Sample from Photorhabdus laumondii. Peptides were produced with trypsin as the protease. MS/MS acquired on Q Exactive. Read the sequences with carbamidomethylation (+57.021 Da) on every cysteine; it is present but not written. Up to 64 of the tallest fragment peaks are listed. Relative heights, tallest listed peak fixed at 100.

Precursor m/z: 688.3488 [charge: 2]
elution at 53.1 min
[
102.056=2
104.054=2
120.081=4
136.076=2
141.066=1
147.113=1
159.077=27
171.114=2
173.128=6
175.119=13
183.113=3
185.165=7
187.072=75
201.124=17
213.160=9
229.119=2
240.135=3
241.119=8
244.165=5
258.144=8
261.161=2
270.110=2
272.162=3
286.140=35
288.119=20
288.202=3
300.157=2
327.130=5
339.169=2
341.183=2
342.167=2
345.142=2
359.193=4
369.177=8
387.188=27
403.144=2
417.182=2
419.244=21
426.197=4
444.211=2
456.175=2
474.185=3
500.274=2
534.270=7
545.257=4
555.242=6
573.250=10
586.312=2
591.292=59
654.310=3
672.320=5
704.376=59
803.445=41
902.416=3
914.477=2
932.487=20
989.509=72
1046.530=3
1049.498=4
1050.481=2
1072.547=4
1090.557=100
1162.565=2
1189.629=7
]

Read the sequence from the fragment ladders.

Precursor (2+) at m/z 688.3488: neutral mass 1374.683 Da.

Here is the y series, read from the C-terminus and starting from water plus a proton (19.018):
y1 175.119: +156.101 = R
y2 288.202: +113.083 = L/I
y3 419.244: +131.042 = M
y4 534.270: +115.026 = D
y5 591.292: +57.022 = G
y6 704.376: +113.084 = L/I
y7 803.445: +99.069 = V
y8 932.487: +129.042 = E
y9 989.509: +57.022 = G
y10 1090.557: +101.048 = T
y11 1189.629: +99.072 = V
Taking the last y ion from MH+ leaves 186.06 = a gap, perhaps W, or A + D, or E + G

b ions read from the N-terminal end; the starting point is a proton (1.007):
b ion 187.072: +186.065 = a gap, perhaps W, or A + D, or E + G
b ion 286.140: +99.068 = V
b ion 387.188: +101.048 = T
b ion 444.211: +57.023 = G
b ion 573.250: +129.039 = E
b ion 672.320: +99.070 = V

These steps get as far as <gap 186.065>VTGEVLGDMLR, leaving the gaps open. I and L are not distinguished.

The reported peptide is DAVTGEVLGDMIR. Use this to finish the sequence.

186.065: DA, 186.064 by calculation
Total: 1374.681 Da calculated, 1374.683 Da from the precursor.

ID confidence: firm
Peak annotations:
175.12	y_1
288.20	y_2
419.24	y_3
534.27	y_4
591.29	y_5
704.38	y_6
803.45	y_7
932.49	y_8
989.51	y_9
1090.56	y_10
1189.63	y_11
187.07	b_2
286.14	b_3
387.19	b_4
444.21	b_5
573.25	b_6
672.32	b_7
914.48	y_8-H2O
1072.55	y_10-H2O
586.31	y_11-H2O²⁺
369.18	b_4-H2O
426.20	b_5-H2O
555.24	b_6-H2O
654.31	b_7-H2O
159.08	a_2
258.14	a_3
359.19	a_4
545.26	a_6
171.11	AV internal
173.13	VT-CO internal
183.11	VT-H2O internal
185.17	VL-CO internal
201.12	VT internal
213.16	VL internal
229.12	EV internal
270.11	TGE-H2O internal
272.16	AVT internal
288.12	TGE internal
417.18	LGDM internal
102.06	immonium E
104.05	immonium M